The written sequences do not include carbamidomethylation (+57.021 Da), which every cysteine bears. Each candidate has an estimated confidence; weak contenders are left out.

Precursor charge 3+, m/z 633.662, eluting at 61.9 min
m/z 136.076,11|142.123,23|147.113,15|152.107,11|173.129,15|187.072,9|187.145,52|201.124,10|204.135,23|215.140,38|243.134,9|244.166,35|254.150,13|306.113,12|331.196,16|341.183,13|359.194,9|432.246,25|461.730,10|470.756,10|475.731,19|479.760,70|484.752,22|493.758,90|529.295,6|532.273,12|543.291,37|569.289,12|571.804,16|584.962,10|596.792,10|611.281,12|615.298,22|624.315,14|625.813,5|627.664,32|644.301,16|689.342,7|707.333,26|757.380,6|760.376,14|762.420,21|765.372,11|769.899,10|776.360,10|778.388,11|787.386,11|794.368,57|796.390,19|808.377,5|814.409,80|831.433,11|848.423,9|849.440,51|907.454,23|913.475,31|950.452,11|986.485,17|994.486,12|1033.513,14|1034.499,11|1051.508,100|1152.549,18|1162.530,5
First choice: SLRIYESHVGISSHEGK, secure, 99%
Mods: none | Elemental formula: C82H131N25O27 | Theoretical neutral mass: 1897.9646 Da | Matched intensity: 40% | Bond coverage: 9 of 16 | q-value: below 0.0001
Fragment assignments:
- imm. Y, 136.076
- y1, 147.113
- a2, 173.129
- b2, 201.124
- y2, 204.135
- b8-H2O++, 484.752
- b8++, 493.758
- b9++, 543.291
- y11++, 569.289
- b10++, 571.804
- precursor-H2O+++, 627.664
- y6, 644.301
- y7, 757.380
- b6, 762.420
- y8-H2O, 796.390
- y8, 814.409
- b7-H2O, 831.433
- b15++, 848.423
- b7, 849.440
- y9, 913.475
- y10-NH3, 1033.513

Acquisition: The sample was prepared from Mus musculus. The study asks how the mRNA-binding protein CLUH organises mitochondrial metabolism in liver cells in response to nutrients. Label-free proteomics compared primary hepatocytes from liver-specific Cluh knockout mice and wild-type littermates, under basal glucose-rich medium and after 2 h of HBSS starvation. Conditions of this sample: material: primary hepatocytes; genotype: liver-specific Cluh knockout. enzyme=trypsin. These are HCD spectra acquired on Q Exactive.